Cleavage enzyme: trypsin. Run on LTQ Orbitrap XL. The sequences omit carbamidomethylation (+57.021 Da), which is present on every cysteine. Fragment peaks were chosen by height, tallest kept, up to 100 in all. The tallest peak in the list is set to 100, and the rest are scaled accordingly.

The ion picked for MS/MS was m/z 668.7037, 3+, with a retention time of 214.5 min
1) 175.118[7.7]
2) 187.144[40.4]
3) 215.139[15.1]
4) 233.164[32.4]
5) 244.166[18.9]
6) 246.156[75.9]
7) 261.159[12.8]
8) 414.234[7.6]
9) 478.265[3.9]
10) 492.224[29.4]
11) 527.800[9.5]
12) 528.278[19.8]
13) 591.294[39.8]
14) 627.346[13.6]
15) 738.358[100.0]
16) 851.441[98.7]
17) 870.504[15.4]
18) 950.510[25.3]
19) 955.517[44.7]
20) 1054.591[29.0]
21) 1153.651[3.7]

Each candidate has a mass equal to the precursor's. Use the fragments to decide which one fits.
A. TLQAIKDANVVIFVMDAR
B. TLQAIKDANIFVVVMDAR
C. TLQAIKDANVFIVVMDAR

Answer: A (TLQAIKDANVVIFVMDAR).

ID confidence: very high, 99%
Assignments: 175.12 -> y1, 187.14 -> a2, 215.14 -> b2, 233.16 -> int. IF-CO, 246.16 -> y2, 261.16 -> int. IF, 414.23 -> b4, 478.27 -> b9^2+, 492.22 -> y4, 527.80 -> b10^2+, 591.29 -> y5, 738.36 -> y6, 851.44 -> y7, 950.51 -> y8, 955.52 -> b9, 1054.59 -> b10, 1153.65 -> b11